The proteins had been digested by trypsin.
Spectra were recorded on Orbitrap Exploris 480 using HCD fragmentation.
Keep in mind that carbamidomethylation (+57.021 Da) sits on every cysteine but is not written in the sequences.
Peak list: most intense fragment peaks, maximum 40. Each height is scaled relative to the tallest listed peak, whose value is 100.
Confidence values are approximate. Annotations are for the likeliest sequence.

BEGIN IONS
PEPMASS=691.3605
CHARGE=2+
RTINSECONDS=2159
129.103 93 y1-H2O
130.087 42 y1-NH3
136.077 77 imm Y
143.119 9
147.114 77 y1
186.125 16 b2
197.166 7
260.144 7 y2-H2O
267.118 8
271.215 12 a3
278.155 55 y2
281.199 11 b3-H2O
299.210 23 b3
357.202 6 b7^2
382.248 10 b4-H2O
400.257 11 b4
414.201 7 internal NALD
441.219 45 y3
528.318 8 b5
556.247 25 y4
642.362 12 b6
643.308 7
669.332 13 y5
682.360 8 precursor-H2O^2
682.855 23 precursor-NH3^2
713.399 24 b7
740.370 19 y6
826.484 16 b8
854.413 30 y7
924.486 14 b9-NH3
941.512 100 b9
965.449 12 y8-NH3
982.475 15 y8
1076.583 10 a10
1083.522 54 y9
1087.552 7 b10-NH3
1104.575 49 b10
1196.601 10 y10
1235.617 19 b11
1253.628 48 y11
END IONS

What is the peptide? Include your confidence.
#1 KGITQNALDYMK, high

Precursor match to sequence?
Expected m/z 691.3608; deviation -0.5 ppm.

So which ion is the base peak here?
m/z 941.512, ion b9, the first 9 residues (KGITQNALD), charge 1+.

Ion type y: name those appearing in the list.
y1, y2, y3, y4, y5, y6, y7, y8, y9, y10 and y11.